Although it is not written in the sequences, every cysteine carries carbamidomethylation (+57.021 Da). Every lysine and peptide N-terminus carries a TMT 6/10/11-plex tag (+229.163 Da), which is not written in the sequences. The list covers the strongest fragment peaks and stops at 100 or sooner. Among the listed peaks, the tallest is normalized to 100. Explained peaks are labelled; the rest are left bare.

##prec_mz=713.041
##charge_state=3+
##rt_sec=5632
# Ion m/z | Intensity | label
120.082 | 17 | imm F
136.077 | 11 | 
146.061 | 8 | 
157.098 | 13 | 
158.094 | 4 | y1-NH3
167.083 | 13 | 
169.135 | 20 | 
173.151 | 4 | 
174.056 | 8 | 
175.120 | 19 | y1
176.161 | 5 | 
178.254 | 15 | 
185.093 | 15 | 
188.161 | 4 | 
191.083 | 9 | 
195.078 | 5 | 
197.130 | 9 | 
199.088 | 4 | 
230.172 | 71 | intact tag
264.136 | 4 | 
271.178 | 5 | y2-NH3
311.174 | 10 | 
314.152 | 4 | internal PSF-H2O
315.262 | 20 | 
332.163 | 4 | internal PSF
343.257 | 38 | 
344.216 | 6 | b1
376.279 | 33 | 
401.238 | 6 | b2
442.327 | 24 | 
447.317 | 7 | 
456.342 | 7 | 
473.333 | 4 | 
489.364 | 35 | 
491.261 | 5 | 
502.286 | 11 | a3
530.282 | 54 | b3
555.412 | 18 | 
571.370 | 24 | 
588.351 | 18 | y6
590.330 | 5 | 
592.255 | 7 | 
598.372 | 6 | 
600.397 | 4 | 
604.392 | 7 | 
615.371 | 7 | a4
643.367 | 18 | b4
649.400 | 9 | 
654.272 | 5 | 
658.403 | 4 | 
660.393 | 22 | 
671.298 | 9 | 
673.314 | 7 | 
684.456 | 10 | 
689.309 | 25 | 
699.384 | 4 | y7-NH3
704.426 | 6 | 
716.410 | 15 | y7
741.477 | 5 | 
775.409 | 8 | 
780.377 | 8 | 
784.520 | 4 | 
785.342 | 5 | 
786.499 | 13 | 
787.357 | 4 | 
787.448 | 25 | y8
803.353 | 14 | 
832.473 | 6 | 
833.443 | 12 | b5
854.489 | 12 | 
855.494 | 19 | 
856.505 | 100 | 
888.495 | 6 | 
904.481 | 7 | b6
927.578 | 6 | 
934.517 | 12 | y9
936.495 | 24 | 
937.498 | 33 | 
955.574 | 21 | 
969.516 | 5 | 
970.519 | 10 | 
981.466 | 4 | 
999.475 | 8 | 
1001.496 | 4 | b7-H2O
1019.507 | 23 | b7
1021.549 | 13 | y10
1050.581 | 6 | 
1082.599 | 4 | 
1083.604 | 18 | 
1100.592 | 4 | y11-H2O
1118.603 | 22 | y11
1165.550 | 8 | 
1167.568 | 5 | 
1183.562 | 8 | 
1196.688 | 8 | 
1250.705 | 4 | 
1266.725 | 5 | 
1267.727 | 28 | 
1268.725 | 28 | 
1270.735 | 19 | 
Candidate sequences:
- NGEIW[Trp->Kynurenin]ADPSFAQGSGVIR 0.90
Modifications: oxidation to kynurenine on W5
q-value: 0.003
Neutral mass: 2136.101 Da
Order not shown by the fragments: G13-I17

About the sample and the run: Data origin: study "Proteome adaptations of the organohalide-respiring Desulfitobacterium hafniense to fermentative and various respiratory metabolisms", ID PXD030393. The specimen is from Desulfitobacterium hafniense DCB-2. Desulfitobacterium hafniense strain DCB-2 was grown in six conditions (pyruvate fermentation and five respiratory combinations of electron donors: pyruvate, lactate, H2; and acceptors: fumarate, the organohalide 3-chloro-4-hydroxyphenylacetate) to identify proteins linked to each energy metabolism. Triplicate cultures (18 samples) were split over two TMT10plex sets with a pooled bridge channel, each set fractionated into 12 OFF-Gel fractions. Conditions of this sample: strain: DCB-2; material: cells; extract: OFF-Gel peptide fraction; fraction: 01. The peptides come from proteins digested with trypsin. Mass spectrometer: Orbitrap Fusion Lumos. Fragmentation method: HCD.